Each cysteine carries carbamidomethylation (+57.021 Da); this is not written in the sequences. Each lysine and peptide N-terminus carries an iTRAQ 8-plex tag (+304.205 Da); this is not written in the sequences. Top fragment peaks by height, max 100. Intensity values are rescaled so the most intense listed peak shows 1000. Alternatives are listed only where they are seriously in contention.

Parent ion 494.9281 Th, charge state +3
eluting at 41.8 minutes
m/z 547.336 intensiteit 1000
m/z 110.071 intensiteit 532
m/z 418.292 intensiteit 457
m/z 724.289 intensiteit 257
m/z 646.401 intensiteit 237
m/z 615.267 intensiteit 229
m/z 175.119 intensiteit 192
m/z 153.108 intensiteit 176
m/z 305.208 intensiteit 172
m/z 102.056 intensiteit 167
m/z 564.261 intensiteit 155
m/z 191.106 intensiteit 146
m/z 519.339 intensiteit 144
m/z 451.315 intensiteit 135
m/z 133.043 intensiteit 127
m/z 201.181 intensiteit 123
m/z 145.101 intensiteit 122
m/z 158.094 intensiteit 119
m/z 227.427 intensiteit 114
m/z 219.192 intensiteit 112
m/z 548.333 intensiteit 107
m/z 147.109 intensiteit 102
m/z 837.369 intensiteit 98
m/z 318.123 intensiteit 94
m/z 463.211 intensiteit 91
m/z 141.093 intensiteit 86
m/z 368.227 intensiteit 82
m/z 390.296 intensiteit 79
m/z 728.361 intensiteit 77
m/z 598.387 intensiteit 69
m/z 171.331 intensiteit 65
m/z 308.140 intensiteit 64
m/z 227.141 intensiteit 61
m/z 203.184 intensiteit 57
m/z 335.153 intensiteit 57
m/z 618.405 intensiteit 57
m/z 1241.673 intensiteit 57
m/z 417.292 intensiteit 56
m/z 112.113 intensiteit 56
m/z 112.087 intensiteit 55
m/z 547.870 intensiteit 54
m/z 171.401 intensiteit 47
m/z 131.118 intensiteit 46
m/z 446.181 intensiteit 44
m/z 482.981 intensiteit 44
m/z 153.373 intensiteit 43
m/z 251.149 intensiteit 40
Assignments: {"y1 +R": 175.119, "y2 +C": 335.153, "y3 +Q": 463.211, "y4 +T": 564.261, "y5 +C": 724.289, "y6 +L": 837.369, "b1 +L": 418.292, "b2 +E": 547.336, "b3 +V": 646.401, "y1-NH3": 158.094, "y2-NH3": 318.123, "y3-NH3": 446.181, "a1": 390.296, "a2": 519.339, "a3": 618.405, "imm(E)": 102.056, "imm(R-NH3)": 112.087, "imm(C(cam))": 133.043}
Rank 1: LEVLCTQCR
Confidence in the match: 0.99
Formula: C54[13C]7H107N18[15N]O19S2
Precursor mass error: -0.8 ppm
Intensity explained: 53%

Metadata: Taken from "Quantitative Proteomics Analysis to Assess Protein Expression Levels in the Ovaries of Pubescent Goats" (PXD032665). Source species: Capra hircus. Recorded for this sample: strain: Anhui white goat; material: ovary; itraq mix: prepubertal and pubertal ovaries. Cleaved with trypsin. The instrument in this experiment was Q Exactive HF.